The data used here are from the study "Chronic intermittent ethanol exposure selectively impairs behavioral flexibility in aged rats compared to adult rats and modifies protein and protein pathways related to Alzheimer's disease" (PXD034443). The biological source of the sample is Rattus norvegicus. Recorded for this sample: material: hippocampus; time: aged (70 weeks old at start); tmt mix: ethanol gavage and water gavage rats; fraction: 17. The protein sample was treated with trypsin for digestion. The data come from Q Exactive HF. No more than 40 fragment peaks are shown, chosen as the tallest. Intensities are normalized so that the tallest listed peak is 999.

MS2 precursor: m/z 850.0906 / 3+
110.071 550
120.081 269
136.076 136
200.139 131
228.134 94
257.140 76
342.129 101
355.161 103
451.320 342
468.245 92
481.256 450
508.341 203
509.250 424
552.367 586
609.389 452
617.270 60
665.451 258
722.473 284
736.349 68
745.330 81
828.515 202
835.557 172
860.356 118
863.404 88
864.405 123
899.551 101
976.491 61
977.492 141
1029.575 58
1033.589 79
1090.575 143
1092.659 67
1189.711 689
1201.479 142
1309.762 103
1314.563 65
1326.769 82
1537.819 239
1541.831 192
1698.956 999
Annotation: [(451.320, "y1"), (552.367, "y2"), (665.451, "y3"), (828.515, "y4"), (899.551, "y5"), (228.134, "b2"), (617.270, "b6"), (745.330, "b7"), (860.356, "b8"), (1201.479, "b11"), (1314.563, "b12"), (200.139, "a2"), (342.129, "internal DPE"), (120.081, "immonium F"), (136.076, "immonium Y")]
Peptide matches:
1. NISC(cam)AAQDPEDLSTFAYITK(tmtpro) (confidence 0.99)
PTMs: carbamidomethylation on C4 and a TMTpro tag on K20; Formula: C105[13C]7H175N25[15N]2O38S; Theoretical neutral mass: 2547.2488 Da; Explained intensity: 31%; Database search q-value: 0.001; Observed mass: 2547.250 Da